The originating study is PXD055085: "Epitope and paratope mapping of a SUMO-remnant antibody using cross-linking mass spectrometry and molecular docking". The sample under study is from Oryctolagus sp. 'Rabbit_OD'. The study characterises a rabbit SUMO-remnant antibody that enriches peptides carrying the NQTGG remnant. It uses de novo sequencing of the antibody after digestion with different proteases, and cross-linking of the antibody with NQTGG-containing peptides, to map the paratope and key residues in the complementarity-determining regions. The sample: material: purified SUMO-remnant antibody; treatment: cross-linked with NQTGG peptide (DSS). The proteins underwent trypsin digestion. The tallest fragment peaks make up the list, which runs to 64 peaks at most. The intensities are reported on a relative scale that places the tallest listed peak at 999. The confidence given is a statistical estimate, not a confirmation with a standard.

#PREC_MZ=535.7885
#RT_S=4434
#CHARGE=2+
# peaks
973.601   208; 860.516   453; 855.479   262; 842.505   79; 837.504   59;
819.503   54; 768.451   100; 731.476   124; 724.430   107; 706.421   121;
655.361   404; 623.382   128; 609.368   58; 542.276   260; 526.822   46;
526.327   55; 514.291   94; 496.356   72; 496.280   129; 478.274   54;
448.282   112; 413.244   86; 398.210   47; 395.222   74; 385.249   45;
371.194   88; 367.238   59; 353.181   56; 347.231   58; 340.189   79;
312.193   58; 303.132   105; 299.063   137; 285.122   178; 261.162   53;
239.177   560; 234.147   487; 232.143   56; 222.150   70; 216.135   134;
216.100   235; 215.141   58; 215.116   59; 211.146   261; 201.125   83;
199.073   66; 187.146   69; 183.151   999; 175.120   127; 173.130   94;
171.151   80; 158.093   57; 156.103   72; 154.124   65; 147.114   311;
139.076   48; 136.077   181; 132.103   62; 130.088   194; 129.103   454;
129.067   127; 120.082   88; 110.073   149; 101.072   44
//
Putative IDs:
1. SQSILFYGR, probability 99%
Modified residues: none; Explained intensity: 24%; Cleavages seen: 6 of 8; Observed mass: 1069.562 Da; Order not shown by the fragments: S1-Q2, F6-Y7
Annotation: imm. Q 101.07; imm. F 120.08; imm. Y 136.08; y1-17 158.09; y1 175.12; b2-17 199.07; y2-17 215.12; b2 216.10; y2 232.14; b3-18 285.12; b3 303.13; b4-18 398.21; y4 542.28; y5 655.36; y6 768.45; y7 855.48